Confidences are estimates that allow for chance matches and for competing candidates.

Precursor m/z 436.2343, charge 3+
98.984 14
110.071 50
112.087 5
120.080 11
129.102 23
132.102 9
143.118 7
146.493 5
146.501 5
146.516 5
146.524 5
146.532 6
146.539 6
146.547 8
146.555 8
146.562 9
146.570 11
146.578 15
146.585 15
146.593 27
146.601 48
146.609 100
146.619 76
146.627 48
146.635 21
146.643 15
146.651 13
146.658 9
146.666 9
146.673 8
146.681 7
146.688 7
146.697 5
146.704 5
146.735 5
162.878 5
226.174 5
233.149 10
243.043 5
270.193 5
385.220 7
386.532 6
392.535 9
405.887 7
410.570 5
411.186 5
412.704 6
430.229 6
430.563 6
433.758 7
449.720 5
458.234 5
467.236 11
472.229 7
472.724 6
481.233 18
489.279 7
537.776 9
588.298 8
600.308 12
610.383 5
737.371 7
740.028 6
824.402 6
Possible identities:
1. RLDSQHSHLTL 0.99
Share of listed intensity explained: 21%
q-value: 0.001
Protein match: BLOC-2 complex member HPS3 (HPS3, Q969F9)
Organism: Homo sapiens
Order not fixed by the main ion series: R1-L2, S4-Q5
Annotation:
132.102	y1
233.149	y2
270.193	b2
385.220	b3
600.308	b5
737.371	b6
824.402	b7
412.704	b7(2+)
481.233	b8(2+)
537.776	b9(2+)
588.298	b10(2+)
472.229	b8-H2O(2+)
472.724	b8-NH3(2+)
430.229	precursor-H2O(3+)
430.563	precursor-NH3(3+)
110.071	imm(H)
112.087	imm(R-NH3)

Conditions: The sample was sourced from Homo sapiens. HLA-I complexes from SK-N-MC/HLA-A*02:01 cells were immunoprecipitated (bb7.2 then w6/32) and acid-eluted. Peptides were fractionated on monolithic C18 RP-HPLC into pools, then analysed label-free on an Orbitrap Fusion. Undigested sample; no protease applied. Data were collected with HCD fragmentation on Orbitrap Fusion.